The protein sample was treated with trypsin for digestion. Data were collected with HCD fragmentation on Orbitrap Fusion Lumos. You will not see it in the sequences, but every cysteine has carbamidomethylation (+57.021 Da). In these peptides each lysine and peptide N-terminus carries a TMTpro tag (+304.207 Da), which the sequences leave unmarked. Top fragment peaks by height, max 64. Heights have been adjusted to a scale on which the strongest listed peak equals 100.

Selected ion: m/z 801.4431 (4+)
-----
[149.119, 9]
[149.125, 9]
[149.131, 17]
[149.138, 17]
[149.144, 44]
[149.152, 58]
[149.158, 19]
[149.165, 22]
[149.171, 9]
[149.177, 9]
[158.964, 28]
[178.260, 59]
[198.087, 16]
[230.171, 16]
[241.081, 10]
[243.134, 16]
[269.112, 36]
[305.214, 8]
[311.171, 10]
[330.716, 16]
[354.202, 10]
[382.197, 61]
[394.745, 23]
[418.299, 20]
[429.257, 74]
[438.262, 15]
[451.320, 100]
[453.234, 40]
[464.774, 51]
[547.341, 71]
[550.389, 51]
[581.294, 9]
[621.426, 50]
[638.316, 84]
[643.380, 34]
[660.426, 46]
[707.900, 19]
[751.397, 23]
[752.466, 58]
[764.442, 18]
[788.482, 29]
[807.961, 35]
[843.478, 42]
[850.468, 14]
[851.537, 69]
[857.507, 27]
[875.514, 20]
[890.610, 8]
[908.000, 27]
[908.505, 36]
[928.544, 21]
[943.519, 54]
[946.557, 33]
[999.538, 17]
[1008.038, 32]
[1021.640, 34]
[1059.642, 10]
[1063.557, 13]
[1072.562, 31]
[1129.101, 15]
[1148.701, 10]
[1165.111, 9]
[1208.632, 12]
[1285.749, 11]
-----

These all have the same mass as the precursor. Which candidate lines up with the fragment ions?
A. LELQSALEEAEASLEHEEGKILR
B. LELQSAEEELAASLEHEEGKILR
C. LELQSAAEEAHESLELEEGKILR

Final answer: A, LELQSALEEAEASLEHEEGKILR.

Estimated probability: 0.99
Ion assignments:
- intact tag, 305.214
- b1, 418.299
- y8^3, 429.257
- b2, 547.341
- y8^2, 643.380
- b3, 660.426
- y9^2, 707.900
- y10^2, 764.442
- b4, 788.482
- y11^2, 807.961
- y12^2, 843.478
- b5-H2O, 857.507
- b5, 875.514
- y5, 890.610
- y13^2, 908.000
- y13^2 M+1, 908.505
- b6-H2O, 928.544
- y14^2, 943.519
- b6, 946.557
- y15-NH3^2, 999.538
- y15^2, 1008.038
- b7, 1059.642
- y16-H2O^2, 1063.557
- y16^2, 1072.562
- y17^2, 1129.101
- y7, 1148.701
- y8, 1285.749